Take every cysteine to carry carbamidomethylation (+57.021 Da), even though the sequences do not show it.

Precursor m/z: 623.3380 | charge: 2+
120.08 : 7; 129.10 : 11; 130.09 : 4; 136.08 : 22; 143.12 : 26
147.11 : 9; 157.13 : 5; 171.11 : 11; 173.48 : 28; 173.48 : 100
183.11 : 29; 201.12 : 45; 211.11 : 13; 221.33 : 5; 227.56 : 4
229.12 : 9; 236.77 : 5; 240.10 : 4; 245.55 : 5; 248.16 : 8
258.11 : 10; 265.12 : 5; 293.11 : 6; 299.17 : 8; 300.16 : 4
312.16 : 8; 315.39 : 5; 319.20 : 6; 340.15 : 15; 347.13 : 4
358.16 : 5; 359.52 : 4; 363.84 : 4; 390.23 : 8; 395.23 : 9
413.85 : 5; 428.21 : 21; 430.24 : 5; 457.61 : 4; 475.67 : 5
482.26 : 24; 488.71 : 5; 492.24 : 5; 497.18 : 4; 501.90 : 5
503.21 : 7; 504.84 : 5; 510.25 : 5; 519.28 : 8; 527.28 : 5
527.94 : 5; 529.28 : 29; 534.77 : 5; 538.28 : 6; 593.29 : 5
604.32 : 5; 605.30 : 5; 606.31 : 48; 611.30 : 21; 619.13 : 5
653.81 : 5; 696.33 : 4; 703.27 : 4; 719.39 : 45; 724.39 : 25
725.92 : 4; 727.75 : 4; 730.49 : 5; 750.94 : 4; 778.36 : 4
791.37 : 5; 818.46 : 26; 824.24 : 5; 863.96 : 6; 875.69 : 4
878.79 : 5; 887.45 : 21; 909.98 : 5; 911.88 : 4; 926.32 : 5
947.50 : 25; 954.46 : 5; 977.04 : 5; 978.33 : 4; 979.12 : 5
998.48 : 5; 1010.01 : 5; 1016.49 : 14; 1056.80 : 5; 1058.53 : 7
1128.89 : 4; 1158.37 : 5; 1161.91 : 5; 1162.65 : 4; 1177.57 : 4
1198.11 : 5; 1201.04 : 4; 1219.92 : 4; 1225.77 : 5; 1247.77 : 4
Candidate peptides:
  GLQEVLSEATAK (confidence 0.99)
Modified residues: none | Precursor mass error: +0.2 ppm | Intensity explained: 35% | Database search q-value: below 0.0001 | Source protein: CBS domain-containing protein (CHLRE_02g112600v5, A0A2K3E328) | Residues the ladder does not order: G1-L2, T10-A11
Interpreted peaks:
m/z 129.10: y1-H2O
m/z 130.09: y1-NH3
m/z 143.12: a2
m/z 147.11: y1
m/z 171.11: b2
m/z 201.12: y2-NH3
m/z 299.17: b3
m/z 319.20: y3
m/z 390.23: y4
m/z 428.21: b4
m/z 510.25: b5-NH3
m/z 519.28: y5
m/z 527.28: b5
m/z 529.28: y10-H2O++
m/z 538.28: y10++
m/z 606.31: y6
m/z 719.39: y7
m/z 818.46: y8
m/z 947.50: y9
m/z 1058.53: y10-NH3
Another precursor seems to contribute: EVEYLESFTK (2+), giving b2 229.12, y2 248.16, b3 358.16, y3 395.23, y4 482.26, y5 611.30, y6 724.39, y7 887.45, y8 1016.49

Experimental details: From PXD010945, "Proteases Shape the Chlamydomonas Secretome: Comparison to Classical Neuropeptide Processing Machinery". The analysed material came from Chlamydomonas reinhardtii. The protease used was trypsin. MS2 spectra: HCD, acquired on Orbitrap Fusion.